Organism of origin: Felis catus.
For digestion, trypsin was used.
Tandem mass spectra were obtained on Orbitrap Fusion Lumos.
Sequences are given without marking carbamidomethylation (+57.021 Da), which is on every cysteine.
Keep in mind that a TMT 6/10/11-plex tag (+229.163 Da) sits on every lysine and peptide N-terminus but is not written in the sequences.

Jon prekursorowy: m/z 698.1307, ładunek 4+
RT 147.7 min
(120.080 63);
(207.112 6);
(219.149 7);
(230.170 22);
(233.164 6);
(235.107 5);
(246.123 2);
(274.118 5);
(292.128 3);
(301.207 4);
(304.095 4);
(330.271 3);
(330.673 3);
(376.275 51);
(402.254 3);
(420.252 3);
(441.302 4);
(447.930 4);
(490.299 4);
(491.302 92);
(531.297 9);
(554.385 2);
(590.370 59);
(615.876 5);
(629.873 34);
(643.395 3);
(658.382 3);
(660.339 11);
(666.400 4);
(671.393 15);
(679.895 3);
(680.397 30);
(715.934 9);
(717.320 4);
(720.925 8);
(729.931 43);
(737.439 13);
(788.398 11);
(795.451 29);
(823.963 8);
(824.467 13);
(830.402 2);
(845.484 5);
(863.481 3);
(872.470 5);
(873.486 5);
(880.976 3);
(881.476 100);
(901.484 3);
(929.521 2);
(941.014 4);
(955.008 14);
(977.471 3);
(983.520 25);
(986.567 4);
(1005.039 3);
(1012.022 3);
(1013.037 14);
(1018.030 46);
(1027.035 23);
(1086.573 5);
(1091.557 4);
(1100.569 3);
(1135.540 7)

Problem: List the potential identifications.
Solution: ATEEQLKTVMGDFGSFVDK
Assignment confidence: 0.99

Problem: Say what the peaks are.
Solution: y1 = 376.275, y2 = 491.302, y3 = 590.370, y4 = 737.439, y5 = 824.467, b1 = 301.207, b2 = 402.254, b3 = 531.297, b4 = 660.339, b5 = 788.398, b6 = 901.484, b7++ = 629.873, b8++ = 680.397, b9++ = 729.931, b10++ = 795.451, b11++ = 823.963, b13++ = 955.008, b14++ = 983.520, b15++ = 1027.035, b16++ = 1100.569, y6-H2O = 863.481, b8-H2O++ = 671.393, b9-H2O++ = 720.925, b12-H2O++ = 872.470, b15-H2O++ = 1018.030, b16-H2O++ = 1091.557, a6 = 873.486, SF-CO internal = 207.112, SF internal = 235.107, FGS-H2O internal = 274.118, FGS internal = 292.128, MGD internal = 304.095, imm F = 120.080, whole tag = 230.170

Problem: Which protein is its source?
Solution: Albumin (ALB, P49064), residues 563 to 581.

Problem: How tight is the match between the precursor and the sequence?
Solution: The computed m/z is 698.1304; the error is therefore +0.4 ppm.

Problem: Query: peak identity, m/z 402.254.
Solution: The ion b2 accounts for m/z 402.254: the first 2 residues (AT), charge 1+.